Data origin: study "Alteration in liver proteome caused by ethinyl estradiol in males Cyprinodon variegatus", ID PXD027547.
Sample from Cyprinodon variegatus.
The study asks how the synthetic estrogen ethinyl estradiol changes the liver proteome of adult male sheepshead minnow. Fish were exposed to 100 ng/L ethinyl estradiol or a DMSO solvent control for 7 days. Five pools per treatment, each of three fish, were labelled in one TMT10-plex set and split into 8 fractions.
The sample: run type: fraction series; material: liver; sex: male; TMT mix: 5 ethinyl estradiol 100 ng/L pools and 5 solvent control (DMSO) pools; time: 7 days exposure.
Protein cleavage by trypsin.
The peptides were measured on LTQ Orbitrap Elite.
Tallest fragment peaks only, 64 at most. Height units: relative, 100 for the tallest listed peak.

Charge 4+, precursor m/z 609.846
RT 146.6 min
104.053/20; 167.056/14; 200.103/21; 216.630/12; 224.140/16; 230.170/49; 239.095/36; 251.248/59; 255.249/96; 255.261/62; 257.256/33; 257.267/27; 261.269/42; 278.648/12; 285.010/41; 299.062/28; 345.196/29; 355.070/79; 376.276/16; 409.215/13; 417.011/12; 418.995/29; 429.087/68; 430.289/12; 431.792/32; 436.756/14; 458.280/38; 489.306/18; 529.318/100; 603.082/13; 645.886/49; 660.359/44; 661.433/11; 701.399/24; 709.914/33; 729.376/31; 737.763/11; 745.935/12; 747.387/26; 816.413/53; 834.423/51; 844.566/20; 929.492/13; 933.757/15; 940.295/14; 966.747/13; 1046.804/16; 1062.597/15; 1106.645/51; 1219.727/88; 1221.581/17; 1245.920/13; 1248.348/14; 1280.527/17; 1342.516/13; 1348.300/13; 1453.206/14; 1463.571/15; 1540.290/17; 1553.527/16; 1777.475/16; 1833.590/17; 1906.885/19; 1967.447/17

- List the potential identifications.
  [TMT6plex]-DIAMSSLAQAIEDEK[TMT6plex]K[TMT6plex], confident

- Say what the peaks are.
  104.053 imm(M), 200.103 int(AQ), 230.170 cleaved tag, 345.196 b1, 376.276 y1, 430.289 a2, 431.792 y3²⁺, 458.280 b2, 489.306 y4²⁺, 529.318 b3, 645.886 y7²⁺, 660.359 b4, 701.399 y8-NH3²⁺, 709.914 y8²⁺, 729.376 b5-H2O, 747.387 b5, 816.413 b6-H2O, 834.423 b6, 844.566 y3-H2O, 929.492 b7-H2O, 1106.645 y5, 1219.727 y6

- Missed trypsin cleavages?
  Number missed: 1, directly after K15.

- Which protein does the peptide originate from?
  ATP synthase subunit b (A0A3Q2CIH7), residues 136 to 151.

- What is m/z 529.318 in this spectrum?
  That's b3 at m/z 529.318, in other words the first 3 residues (DIA), charge 1+.

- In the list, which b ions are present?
  b1, b2, b3, b4, b5 and b6.